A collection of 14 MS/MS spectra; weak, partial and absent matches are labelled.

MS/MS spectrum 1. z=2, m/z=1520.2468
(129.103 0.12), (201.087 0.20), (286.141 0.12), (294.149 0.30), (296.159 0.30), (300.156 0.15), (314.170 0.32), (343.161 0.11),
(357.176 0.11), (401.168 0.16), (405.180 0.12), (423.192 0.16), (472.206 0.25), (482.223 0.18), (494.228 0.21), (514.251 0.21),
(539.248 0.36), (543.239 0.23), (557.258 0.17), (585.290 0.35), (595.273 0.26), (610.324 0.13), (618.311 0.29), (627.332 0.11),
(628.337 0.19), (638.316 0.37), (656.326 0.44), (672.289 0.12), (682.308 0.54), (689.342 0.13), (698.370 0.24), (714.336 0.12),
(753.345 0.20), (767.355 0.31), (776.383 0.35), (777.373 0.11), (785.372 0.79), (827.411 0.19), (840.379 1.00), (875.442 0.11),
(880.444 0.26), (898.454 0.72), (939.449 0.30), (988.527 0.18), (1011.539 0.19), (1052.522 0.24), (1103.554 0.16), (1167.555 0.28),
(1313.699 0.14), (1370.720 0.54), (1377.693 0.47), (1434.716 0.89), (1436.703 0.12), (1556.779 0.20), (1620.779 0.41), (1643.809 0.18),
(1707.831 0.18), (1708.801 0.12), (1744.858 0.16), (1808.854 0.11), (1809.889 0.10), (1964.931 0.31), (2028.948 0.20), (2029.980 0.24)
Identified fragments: y1-H2O (129.103), b2 (201.087), int(GVE) (286.141), y2 (294.149), b3-H2O (296.159), int(IAD) (300.156), b3 (314.170), int(ADGV) (343.161), int(IADG) (357.176), int(DGVE) (401.168), y3-H2O (405.180), y3 (423.192), b5-H2O (482.223), y4 (494.228), b6-H2O (539.248), b6 (557.258), y5 (595.273), y6-CH4SO (618.311), b7-H2O (638.316), b7 (656.326), y6 (682.308), y7-CH4SO (689.342), y7 (753.345), b8-H2O (767.355), y8-CH4SO (776.383), b8 (785.372), y8 (840.379), y9-CH4SO (875.442), b9-H2O (880.444), b9 (898.454), y9 (939.449), y10-CH4SO (988.527), b10 (1011.539), y10 (1052.522), y11-CH4SO (1103.554), y11 (1167.555), y13-CH4SO (1313.699), y14-CH4SO (1370.720), y13 (1377.693), y14 (1434.716), y16 (1707.831), y19 (2028.948)
Putative IDs:
* EAIADGVELIGYTSWGPIDLVSASTAEM[Oxidation]K - 0.99
PTMs: oxidation on M28
Precursor mass error: -0.1 ppm
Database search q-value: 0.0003
Protein: Aryl-phospho-beta-D-glucosidase BglH (bglH, P40740)
Organism: Bacillus subtilis
Order not fixed by the main ion series: E1-A2, A4-G6, G11-T13, S14-W15, P17-I18, M28-K29

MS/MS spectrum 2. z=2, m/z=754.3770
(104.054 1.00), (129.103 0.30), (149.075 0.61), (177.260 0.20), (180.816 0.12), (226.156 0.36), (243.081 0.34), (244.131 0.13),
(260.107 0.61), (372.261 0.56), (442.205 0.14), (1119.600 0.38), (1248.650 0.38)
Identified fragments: imm. M (104.054), b2-NH3 (243.081), b2 (260.107), y10 (1248.650)
Putative IDs:
* QMM[Oxidation]GQDRQTLKR - 0.45
* QM[Oxidation]MGQDRQTLKR - 0.15
* something else - 0.40
The site of the modification is ambiguous.

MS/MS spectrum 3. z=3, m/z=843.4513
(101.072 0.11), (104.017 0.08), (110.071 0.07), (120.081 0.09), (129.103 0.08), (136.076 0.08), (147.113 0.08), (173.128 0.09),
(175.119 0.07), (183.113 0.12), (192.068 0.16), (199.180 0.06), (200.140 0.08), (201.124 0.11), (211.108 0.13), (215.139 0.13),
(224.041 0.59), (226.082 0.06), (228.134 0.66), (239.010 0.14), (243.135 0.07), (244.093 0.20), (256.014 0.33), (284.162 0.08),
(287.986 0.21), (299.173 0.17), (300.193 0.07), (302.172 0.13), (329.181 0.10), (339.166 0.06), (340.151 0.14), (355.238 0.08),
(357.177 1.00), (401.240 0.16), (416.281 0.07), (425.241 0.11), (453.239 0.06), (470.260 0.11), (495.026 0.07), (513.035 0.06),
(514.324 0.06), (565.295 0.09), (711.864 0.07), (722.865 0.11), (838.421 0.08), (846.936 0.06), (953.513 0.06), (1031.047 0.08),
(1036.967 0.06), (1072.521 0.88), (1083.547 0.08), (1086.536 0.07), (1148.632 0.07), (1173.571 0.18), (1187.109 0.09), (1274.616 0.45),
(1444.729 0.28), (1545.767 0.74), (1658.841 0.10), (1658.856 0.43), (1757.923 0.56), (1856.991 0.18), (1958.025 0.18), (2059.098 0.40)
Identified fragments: imm. H (110.071), int(TV-CO) (173.128), y1 (175.119), int(TV-H2O) (183.113), a2 (200.140), int(TV) (201.124), b2-NH3 (211.108), int(IT) (215.139), int(NE-H2O) (226.082), b2 (228.134), int(EI) (243.135), int(NE) (244.093), int(TTV-H2O) (284.162), int(TVV) (300.193), int(TTV) (302.172), a3 (329.181), b3-H2O (339.166), b3-NH3 (340.151), b3 (357.177), int(TTVV) (401.240), b4-NH3 (453.239), b4 (470.260), y5 (565.295), y13++ (722.865), y9 (1072.521), y10 (1173.571), y11 (1274.616), y13 (1444.729), y14 (1545.767), y15 (1658.856), y16 (1757.923), y17 (1856.991), y18 (1958.025), y19 (2059.098)
Putative IDs:
* LNEITTVVITGLTTPHC[+71.0371]VSTTTR - 0.90
Protein: Uncharacterized isochorismatase family protein YrdC (yrdC, O07081)
Organism: Bacillus subtilis

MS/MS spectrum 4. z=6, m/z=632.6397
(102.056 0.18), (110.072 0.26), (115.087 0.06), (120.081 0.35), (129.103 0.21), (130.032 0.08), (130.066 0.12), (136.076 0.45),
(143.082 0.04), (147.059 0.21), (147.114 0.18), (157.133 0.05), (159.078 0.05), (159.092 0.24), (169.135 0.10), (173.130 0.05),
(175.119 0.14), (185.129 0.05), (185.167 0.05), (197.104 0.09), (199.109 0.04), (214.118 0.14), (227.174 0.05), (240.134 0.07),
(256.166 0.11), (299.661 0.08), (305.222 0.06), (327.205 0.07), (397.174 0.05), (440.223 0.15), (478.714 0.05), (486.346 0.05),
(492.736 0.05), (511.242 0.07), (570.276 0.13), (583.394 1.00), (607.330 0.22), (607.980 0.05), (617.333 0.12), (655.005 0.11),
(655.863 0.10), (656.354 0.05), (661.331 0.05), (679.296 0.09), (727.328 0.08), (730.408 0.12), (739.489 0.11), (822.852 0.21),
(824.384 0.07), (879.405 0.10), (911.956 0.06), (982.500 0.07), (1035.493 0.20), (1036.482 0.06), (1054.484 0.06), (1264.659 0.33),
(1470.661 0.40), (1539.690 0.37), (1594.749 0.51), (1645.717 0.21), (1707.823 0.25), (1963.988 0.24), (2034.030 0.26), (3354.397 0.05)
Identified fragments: imm. E (102.056), imm. H (110.072), imm. F (120.081), y1-H2O (129.103), y1 (147.114), imm. W (159.092), b2-NH3 (197.104), int(AAA) (214.118), int(LAA) (256.166), int(LAAA) (327.205), b4 (440.223), y18+++ (655.005), b11++ (679.296), b12-NH3++ (727.328), b14++ (879.405), y9 (1035.493), b12 (1470.661), y14 (1594.749), y15 (1707.823), y19 (2034.030)
Putative IDs:
* GRPEWDDSERELC[+71.0371]LAAALLHDLGHGPFSHSFEK - 0.90
Protein: Uncharacterized protein YwfO (ywfO, P39651)
Organism: Bacillus subtilis

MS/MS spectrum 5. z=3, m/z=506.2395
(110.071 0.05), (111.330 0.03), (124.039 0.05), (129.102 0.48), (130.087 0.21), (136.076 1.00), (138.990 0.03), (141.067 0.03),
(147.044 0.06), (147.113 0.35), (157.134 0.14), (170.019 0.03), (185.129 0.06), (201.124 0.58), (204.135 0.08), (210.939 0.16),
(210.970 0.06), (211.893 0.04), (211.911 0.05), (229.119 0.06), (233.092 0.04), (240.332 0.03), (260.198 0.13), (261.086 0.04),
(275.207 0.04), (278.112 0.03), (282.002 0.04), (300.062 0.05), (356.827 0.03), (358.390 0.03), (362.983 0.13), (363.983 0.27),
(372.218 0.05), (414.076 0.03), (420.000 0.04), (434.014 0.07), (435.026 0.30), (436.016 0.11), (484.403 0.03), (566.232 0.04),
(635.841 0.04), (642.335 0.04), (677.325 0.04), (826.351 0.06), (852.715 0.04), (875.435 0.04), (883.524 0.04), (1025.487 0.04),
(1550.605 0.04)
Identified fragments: y1-H2O (129.102), y1-NH3 (130.087), imm. Y (136.076), y1 (147.113), y2 (260.198), b2-NH3 (261.086), b2 (278.112), y3-NH3 (372.218), y11++ (677.325)
Putative IDs:
* YNNDTNRYSEIK - 0.90
PTMs: none
Precursor mass error: +0.8 ppm
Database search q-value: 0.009
Protein: Uncharacterized protein YydD (yydD, Q45598)
Organism: Bacillus subtilis
Order not fixed by the main ion series: N3-E10

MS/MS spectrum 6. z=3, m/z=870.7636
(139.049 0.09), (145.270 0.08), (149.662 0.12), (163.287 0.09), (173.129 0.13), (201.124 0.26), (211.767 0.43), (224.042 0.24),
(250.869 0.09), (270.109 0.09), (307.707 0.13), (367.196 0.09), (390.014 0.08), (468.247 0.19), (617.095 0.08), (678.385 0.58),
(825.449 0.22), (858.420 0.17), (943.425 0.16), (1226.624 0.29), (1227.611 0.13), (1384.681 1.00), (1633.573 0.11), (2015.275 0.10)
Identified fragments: b12 (1384.681)
Putative IDs:
* GLYLIPDYHNPTTSFMSVENRR - 0.60
* something else - 0.40

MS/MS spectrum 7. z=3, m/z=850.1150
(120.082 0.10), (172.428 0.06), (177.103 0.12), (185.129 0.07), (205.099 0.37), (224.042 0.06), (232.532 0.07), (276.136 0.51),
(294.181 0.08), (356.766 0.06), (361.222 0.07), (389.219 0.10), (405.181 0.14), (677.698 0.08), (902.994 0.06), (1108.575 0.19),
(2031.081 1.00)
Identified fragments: imm. F (120.082), a2 (177.103), int(AI) (185.129), b2 (205.099), b3 (276.136), y2 (294.181), a4 (361.222), b4 (389.219), y17++ (902.994), y19 (2031.081)
Putative IDs:
* GFAIEPEEGEVVSPVRGSVTTIFK - 0.90
PTMs: none
Precursor mass error: +0.4 ppm
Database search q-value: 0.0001
Protein: PTS system beta-glucoside-specific EIIBCA component (bglP, P40739)
Organism: Bacillus subtilis
Order not fixed by the main ion series: G1-F2, P6-E7, E8-I22, F23-K24

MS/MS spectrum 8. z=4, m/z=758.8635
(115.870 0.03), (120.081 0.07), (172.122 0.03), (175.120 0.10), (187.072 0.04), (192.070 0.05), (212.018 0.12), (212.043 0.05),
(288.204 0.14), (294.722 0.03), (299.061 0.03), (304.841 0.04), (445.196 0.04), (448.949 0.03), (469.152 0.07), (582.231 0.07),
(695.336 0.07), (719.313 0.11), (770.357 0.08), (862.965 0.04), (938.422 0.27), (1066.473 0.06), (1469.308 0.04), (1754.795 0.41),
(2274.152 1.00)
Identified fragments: imm. F (120.081), y1 (175.120), int(GE) (187.072), y2 (288.204), y5 (695.336), b12++ (719.313), y8 (938.422), y9 (1066.473), b15 (1754.795)
Putative IDs:
* C[+71.0371]LNAHNRQDEQGLFGIVQGGEYEDLR - 0.90
Protein: Queuine tRNA-ribosyltransferase (tgt, O32053)
Organism: Bacillus subtilis

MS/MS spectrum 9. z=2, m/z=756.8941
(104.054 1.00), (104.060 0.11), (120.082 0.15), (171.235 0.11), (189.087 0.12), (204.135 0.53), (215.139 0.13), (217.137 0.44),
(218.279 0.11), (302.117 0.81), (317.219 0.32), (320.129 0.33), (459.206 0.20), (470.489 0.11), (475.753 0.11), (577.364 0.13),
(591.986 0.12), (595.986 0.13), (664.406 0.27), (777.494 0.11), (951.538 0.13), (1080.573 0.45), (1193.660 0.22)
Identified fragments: imm. M (104.054), imm. F (120.082), b2 (189.087), y2 (204.135), b3-H2O (302.117), y3 (317.219), b3 (320.129), y5 (577.364), y6 (664.406), y7 (777.494), y8 (951.538), y9 (1080.573), y10 (1193.660)
Putative IDs:
* STMIEC[+71.0371]ISFLLGK - 0.90
Protein: Uncharacterized protein YydD (yydD, Q45598)
Organism: Bacillus subtilis

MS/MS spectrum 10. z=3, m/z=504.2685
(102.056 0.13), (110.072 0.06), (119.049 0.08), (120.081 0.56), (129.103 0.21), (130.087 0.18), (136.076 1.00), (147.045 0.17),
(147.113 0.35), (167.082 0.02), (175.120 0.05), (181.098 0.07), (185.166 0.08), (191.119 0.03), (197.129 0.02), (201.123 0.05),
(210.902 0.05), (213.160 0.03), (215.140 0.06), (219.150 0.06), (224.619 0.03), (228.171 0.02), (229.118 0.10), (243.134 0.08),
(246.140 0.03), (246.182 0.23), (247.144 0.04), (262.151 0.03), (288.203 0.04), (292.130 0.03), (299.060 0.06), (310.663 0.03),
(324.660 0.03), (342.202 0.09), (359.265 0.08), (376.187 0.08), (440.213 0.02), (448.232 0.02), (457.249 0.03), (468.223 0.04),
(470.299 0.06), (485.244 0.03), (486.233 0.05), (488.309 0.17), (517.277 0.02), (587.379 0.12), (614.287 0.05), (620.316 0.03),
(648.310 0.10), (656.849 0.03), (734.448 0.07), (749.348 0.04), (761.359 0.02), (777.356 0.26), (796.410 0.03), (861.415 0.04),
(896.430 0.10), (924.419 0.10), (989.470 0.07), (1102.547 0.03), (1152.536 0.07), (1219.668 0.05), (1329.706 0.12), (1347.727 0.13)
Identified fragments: imm. E (102.056), imm. F (120.081), y1-H2O (129.103), y1-NH3 (130.087), imm. Y (136.076), y1 (147.113), int(IV-CO) (185.166), int(VE-CO) (201.123), int(IV) (213.160), int(EI-CO) (215.140), int(FV-CO) (219.150), b3++ (224.619), y2-H2O (228.171), int(VE) (229.118), int(EI) (243.134), y2 (246.182), int(FV) (247.144), b2 (292.130), b5++ (324.660), int(VEI) (342.202), y3 (359.265), int(EFV) (376.187), b3 (448.232), y4-H2O (470.299), int(QRAE) (485.244), int(RAEE) (486.233), y4 (488.309), y5 (587.379), a5 (620.316), b5 (648.310), y6 (734.448), b6 (777.356), a7 (896.430), b7 (924.419), b9 (1152.536), y10 (1219.668), y11-H2O (1329.706), y11 (1347.727)
Putative IDs:
* YQRAEEFVEIVK - 0.99
PTMs: none
Precursor mass error: +0.6 ppm
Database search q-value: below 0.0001
Protein: N-acetyl-S-(2-succino)cysteine monooxygenase (scmK, P54950)
Organism: Bacillus subtilis
Order not fixed by the main ion series: A4-E5

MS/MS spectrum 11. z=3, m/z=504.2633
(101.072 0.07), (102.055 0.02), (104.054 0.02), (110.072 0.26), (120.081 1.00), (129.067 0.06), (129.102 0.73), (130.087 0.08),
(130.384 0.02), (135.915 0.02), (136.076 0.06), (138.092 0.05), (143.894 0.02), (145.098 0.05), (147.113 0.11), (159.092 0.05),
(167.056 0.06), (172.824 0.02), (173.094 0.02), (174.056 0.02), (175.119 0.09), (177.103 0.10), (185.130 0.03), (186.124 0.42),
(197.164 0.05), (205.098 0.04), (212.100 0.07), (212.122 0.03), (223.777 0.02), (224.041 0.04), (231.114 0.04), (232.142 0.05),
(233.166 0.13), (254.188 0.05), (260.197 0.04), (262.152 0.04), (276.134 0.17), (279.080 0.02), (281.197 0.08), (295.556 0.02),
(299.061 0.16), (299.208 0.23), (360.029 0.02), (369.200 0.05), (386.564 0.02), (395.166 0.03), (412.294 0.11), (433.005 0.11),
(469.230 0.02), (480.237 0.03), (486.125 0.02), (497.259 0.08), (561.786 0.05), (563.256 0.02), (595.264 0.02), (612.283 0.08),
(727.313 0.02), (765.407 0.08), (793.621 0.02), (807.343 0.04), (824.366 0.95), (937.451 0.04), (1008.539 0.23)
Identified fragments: a2 (101.072), imm. H (110.072), imm. F (120.081), b2 (129.067), y1 (175.119), int(GF-CO) (177.103), int(GK) (186.124), int(GF) (205.098), y2 (232.142), b3 (276.134), int(IGK) (299.208), y3 (369.200), int(IGKI) (412.294), y8++ (469.230), y4-NH3 (480.237), y4 (497.259), y10++ (561.786), y5-NH3 (595.264), y5 (612.283), y6 (727.313), y7-NH3 (807.343), y7 (824.366), y8 (937.451)
Putative IDs:
* AGFIGKIPDDQHGR - 0.99
PTMs: none
Precursor mass error: -0.5 ppm
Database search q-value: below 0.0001
Protein: 5-dehydro-2-deoxygluconokinase (iolC, P42414)
Organism: Bacillus subtilis
Order not fixed by the main ion series: A1-G2, G5-K6

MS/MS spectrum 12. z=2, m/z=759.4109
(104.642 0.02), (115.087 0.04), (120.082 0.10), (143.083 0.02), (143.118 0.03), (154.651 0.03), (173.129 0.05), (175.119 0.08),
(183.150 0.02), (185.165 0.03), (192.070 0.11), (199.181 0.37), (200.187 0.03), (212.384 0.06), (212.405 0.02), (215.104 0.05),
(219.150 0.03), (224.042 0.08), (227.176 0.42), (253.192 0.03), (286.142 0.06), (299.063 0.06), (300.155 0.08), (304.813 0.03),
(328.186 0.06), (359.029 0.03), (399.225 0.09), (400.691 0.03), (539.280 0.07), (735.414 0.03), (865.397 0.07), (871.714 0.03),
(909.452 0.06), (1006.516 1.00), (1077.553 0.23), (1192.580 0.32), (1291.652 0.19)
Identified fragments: imm. F (120.082), y1 (175.119), a2 (199.181), a2 13C (200.187), int(VD) (215.104), b2 (227.176), int(VDA) (286.142), int(LVD) (328.186), int(LVDA) (399.225), y10++ (539.280), y7 (735.414), y9 (1006.516), y10 (1077.553), y11 (1192.580), y12 (1291.652)
Putative IDs:
* ILVDAPC[+71.0371]SGFGVIR - 0.90
Protein: Probable ribosomal RNA small subunit methyltransferase B (rsmB, P94464)
Organism: Bacillus subtilis

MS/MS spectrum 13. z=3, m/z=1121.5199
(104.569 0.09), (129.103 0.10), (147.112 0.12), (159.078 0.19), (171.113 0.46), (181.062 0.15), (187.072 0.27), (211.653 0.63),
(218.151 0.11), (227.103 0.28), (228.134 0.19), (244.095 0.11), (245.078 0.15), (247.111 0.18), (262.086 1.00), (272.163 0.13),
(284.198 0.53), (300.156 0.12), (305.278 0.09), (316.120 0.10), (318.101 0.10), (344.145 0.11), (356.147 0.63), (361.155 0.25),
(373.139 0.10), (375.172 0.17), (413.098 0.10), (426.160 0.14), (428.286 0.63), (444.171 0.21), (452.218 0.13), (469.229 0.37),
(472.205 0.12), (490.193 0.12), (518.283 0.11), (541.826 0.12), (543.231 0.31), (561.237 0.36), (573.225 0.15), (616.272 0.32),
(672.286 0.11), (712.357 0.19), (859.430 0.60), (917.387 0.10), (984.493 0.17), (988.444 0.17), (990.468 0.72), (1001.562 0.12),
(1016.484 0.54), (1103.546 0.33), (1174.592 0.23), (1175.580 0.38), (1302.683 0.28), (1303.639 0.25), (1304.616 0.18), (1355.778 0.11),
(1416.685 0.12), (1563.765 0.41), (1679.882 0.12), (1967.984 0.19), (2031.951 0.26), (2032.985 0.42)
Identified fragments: y1-H2O (129.103), y1 (147.112), a2 (159.078), b2 (187.072), int(GAD) (244.095), a3 (272.163), b3 (300.156), int(DEV) (344.145), int(PEE) (356.147), int(NM[Oxidation]V) (361.155), int(INM[Oxidation]) (375.172), int(PEEI) (469.229), int(NM[Oxidation]VE) (490.193), y4 (518.283), b5-H2O (543.231), b5 (561.237), y6 (712.357), y7 (859.430), b9 (917.387), y17-CH4SO++ (984.493), b10 (988.444), y8 (990.468), y17++ (1016.484), y9 (1103.546), y10 (1174.592), y11 (1303.639), y13 (1563.765), y17-CH4SO (1967.984), y17 (2031.951)
Putative IDs:
* DAINM[Oxidation]VEAGADEVPEEIM[Oxidation]LEAIMFGHEEIK - 0.99
PTMs: oxidation on M5 and oxidation on M18
Precursor mass error: -0.8 ppm
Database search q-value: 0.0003
Protein: Polyribonucleotide nucleotidyltransferase (pnp, P50849)
Organism: Bacillus subtilis
Order not fixed by the main ion series: D1-A2, N4-M5, V6-G9, D11-V13, P14-I17, M18-L19, G25-H26, E27-I29

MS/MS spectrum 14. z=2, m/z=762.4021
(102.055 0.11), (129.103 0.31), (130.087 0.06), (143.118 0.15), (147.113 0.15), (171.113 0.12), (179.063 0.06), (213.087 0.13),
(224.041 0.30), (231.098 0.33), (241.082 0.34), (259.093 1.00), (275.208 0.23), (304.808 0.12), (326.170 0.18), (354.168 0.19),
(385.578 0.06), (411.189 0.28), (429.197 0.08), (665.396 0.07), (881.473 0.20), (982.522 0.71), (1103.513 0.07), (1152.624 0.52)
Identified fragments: a1 (102.055), y1-H2O (129.103), y1-NH3 (130.087), int(IG-CO) (143.118), y1 (147.113), int(IG) (171.113), a2 (231.098), b2-H2O (241.082), b2 (259.093), y2 (275.208), b3-H2O (354.168), b4-H2O (411.189), b4 (429.197), y5 (665.396), y7 (881.473), y8 (982.522), y10 (1152.624)
Putative IDs:
* EEIGLTTDQYVKK - 0.99
PTMs: none
Precursor mass error: +1.2 ppm
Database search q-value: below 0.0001
Protein: Holliday junction branch migration complex subunit RuvA (ruvA, O05392)
Organism: Bacillus subtilis
Order not fixed by the main ion series: T7-D8, Q9-V11

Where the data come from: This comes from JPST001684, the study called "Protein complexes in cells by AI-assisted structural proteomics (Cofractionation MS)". Sample origin: Bacillus subtilis subsp. subtilis str. 168. Proteins were proteolysed with trypsin. Tandem mass spectra were obtained on Q Exactive.